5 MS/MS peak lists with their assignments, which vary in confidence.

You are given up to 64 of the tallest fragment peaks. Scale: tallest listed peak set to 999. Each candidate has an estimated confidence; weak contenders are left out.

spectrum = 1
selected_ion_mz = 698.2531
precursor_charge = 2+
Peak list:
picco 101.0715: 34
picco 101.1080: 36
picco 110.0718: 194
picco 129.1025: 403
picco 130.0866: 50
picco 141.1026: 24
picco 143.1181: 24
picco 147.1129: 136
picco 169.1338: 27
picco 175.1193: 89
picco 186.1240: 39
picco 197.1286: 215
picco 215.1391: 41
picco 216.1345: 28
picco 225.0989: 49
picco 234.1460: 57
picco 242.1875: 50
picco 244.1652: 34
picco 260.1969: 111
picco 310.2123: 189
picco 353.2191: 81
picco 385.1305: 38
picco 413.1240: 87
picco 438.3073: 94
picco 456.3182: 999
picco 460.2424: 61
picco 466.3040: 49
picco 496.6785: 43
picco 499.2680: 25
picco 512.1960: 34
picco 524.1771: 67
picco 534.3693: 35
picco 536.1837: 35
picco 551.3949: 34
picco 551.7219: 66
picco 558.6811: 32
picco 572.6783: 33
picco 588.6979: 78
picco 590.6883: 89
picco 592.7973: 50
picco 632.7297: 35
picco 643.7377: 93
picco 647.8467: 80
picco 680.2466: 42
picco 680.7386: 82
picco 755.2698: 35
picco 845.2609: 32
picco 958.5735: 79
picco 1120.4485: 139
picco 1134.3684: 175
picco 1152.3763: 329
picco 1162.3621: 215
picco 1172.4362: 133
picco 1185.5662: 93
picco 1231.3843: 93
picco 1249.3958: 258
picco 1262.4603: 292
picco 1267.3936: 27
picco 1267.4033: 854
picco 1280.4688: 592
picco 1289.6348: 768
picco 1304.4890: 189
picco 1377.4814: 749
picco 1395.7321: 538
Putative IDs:
* DC[Carbamidomethyl]HVEPC[Carbamidomethyl]PESK + a calcium ion in place of two protons (+37.947 Da) (site open) [0.90]
Assigned peaks: 147.1129 = y1, 234.1460 = y2, 460.2424 = y4, 1120.4485 = y9, 1280.4688 = y10, 413.1240 = b3, 512.1960 = b4, 1162.3621 = b9, 1249.3958 = b10, 129.1025 = y1-18, 130.0866 = y1-17, 216.1345 = y2-18, 551.7219 = y9-18^2+, 1262.4603 = y10-18, 572.6783 = b9-18^2+, 1231.3843 = b10-18, 385.1305 = a3, 1134.3684 = a9, 101.1080 = imm K, 110.0718 = imm H

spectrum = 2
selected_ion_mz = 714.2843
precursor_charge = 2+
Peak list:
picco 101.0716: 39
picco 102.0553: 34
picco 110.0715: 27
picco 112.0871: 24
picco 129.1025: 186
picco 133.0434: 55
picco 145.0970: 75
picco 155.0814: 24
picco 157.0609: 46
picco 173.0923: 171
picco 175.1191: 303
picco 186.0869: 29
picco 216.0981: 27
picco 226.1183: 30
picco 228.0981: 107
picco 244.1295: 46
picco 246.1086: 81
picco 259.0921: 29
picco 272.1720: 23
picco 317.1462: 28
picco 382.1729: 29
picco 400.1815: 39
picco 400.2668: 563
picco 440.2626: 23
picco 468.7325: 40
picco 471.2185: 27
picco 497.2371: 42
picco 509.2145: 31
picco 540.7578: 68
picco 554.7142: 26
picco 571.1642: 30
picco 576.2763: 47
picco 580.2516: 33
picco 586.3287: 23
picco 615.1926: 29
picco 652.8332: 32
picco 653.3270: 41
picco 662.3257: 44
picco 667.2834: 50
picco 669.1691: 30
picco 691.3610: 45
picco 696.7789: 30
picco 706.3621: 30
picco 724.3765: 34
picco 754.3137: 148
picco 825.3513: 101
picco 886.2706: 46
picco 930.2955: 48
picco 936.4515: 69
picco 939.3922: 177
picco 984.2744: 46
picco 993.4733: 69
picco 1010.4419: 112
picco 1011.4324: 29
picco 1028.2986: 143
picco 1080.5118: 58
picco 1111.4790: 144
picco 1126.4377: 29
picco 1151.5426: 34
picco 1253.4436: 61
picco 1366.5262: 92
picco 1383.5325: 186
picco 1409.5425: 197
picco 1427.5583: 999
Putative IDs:
* TAEEEDEADPKR with a calcium ion in place of two protons (+37.947 Da) (unlocalised) [0.25]
Assigned peaks: 175.1191 = y1, 400.2668 = y3, 586.3287 = y5, 1126.4377 = y9, 173.0923 = b2, 1028.2986 = b9, 1253.4436 = b11, 471.2185 = y8-18^2+, 554.7142 = y9-18^2+, 155.0814 = b2-18, 145.0970 = a2, 1427.5583 = precursor, 102.0553 = imm E, 112.0871 = imm R-17

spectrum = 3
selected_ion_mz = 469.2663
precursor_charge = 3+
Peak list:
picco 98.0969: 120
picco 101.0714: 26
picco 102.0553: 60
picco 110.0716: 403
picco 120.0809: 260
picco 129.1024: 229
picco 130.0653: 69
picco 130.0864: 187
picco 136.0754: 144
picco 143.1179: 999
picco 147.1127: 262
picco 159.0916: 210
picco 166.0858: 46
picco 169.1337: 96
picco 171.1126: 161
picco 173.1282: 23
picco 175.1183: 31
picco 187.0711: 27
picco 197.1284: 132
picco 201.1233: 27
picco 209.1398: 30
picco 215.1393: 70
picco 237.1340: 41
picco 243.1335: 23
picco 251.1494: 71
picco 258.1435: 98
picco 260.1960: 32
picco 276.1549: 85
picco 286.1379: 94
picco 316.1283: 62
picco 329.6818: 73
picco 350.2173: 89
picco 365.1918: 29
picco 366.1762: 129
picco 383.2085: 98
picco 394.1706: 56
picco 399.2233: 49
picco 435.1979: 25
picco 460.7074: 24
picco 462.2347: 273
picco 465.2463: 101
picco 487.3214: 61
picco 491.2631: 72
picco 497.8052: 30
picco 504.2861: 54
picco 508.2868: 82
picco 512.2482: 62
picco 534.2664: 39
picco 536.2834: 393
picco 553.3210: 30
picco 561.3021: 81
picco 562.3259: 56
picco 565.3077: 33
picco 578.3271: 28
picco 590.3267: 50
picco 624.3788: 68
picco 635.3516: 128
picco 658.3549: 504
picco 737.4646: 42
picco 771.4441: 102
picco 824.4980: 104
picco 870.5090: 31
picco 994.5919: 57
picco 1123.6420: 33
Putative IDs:
* [Carbamidomethyl]-LDLHVIPVWEK [0.90]
Chemical formula: C67H104N16O17
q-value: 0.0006
Assigned peaks: 147.1127 = y1, 276.1549 = y2, 462.2347 = y3, 561.3021 = y4, 658.3549 = y5, 329.6818 = y5^2+, 771.4441 = y6, 870.5090 = y7, 504.2861 = y8^2+, 171.1126 = b1, 286.1379 = b2, 399.2233 = b3, 536.2834 = b4, 635.3516 = b5, 129.1024 = y1-18, 130.0864 = y1-17, 143.1179 = a1, 258.1435 = a2, 508.2868 = a4, 169.1337 = int PV-28, 197.1284 = int PV, 209.1398 = int HV-28, 237.1340 = int HV, 251.1494 = int LH, 316.1283 = int WE, 350.2173 = int LHV, 366.1762 = int DLH, 383.2085 = int PVW, 465.2463 = int DLHV, 512.2482 = int PVWE, 102.0553 = imm E, 110.0716 = imm H, 159.0916 = imm W

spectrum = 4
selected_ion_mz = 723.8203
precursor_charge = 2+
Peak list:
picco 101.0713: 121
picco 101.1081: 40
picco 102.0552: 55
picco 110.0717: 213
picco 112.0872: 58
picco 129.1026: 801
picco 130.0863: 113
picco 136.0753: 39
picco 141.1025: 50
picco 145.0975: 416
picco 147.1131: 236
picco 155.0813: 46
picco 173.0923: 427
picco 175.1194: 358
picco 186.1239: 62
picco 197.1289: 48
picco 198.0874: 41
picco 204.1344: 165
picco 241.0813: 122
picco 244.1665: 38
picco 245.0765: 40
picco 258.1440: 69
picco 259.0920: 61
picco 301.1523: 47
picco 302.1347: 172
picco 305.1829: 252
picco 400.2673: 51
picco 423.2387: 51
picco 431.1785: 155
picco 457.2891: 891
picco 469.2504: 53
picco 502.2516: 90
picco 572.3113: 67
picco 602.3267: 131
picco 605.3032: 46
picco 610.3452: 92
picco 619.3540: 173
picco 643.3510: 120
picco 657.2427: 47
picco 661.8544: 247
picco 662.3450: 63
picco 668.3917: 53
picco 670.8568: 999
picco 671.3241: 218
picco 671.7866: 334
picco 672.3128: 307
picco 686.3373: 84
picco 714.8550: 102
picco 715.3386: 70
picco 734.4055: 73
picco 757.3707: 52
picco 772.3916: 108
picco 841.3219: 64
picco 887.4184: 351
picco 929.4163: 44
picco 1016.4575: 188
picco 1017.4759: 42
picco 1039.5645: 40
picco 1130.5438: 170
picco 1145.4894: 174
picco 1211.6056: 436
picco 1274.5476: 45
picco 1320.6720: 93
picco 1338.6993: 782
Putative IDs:
* TAEEEDEADPK[Carbamidomethyl]R [0.70]
Assigned peaks: 175.1194 = y1, 457.2891 = y3, 572.3113 = y4, 643.3510 = y5, 772.3916 = y6, 887.4184 = y7, 1016.4575 = y8, 1145.4894 = y9, 1274.5476 = y10, 173.0923 = b2, 302.1347 = b3, 431.1785 = b4, 155.0813 = b2-18, 657.2427 = b6-18, 145.0975 = a2, 102.0552 = imm E, 112.0872 = imm R-17

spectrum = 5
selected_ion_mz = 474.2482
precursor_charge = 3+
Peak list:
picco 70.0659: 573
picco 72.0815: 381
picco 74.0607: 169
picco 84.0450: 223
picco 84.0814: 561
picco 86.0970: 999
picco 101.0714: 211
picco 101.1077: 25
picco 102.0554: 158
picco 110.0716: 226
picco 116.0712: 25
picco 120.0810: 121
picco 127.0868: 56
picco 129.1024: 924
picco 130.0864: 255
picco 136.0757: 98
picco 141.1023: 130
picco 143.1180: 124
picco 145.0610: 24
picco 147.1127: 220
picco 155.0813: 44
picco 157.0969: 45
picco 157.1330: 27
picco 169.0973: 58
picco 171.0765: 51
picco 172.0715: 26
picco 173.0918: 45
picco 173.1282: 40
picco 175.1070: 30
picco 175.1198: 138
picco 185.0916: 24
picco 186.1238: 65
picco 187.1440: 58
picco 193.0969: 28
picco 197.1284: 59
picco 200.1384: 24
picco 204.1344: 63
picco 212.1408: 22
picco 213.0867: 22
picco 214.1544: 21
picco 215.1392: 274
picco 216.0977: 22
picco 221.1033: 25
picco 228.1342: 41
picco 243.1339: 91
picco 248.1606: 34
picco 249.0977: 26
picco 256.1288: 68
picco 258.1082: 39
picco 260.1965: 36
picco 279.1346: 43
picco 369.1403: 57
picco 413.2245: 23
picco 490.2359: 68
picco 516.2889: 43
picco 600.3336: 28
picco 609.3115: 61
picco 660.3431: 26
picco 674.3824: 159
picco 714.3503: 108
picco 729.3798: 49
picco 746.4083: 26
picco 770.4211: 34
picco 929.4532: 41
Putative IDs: unidentified

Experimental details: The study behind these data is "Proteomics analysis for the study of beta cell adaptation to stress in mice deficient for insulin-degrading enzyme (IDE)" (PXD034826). The sample under study is from Mus musculus. The peptides come from proteins digested with trypsin. The instrument used was timsTOF. Where isotope peaks gave a fragment's charge, it was converted to its singly charged m/z.